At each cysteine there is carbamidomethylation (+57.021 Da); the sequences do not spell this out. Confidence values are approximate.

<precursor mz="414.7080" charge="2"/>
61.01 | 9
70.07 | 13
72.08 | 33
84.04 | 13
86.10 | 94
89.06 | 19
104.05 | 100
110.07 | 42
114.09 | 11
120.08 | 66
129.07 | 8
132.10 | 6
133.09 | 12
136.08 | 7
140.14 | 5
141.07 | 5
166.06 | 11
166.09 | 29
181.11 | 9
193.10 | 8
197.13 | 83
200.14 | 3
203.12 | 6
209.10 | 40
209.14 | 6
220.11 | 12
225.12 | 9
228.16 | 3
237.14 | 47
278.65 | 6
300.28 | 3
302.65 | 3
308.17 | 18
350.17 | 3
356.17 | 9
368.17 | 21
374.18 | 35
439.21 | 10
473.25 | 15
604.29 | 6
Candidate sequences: {"(pyro)-QLMVHAF": "90%"}
Formula: C39H57N9O9S | Theoretical neutral mass: 827.4000 Da | Error: +1.8 ppm | Organism: Homo sapiens | Stretches of unproven order: Q1-L2, H5-A6
Annotated peaks: 72.08 imm(V); 84.04 a1; 86.10 imm(L/I); 104.05 imm(M); 110.07 imm(H); 120.08 imm(F); 166.09 y1; 181.11 HA-CO internal; 197.13 a2; 209.10 HA internal; 209.14 VH-CO internal; 225.12 b2; 237.14 VH internal; 302.65 y5 2+; 308.17 VHA internal; 356.17 b3; 368.17 MVH internal; 374.18 y3; 439.21 MVHA internal; 473.25 y4; 604.29 y5

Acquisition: Species of origin: Homo sapiens. The sample: material: cultured cells; fraction: HILIC fraction 14. Note that fragmentation was by HCD.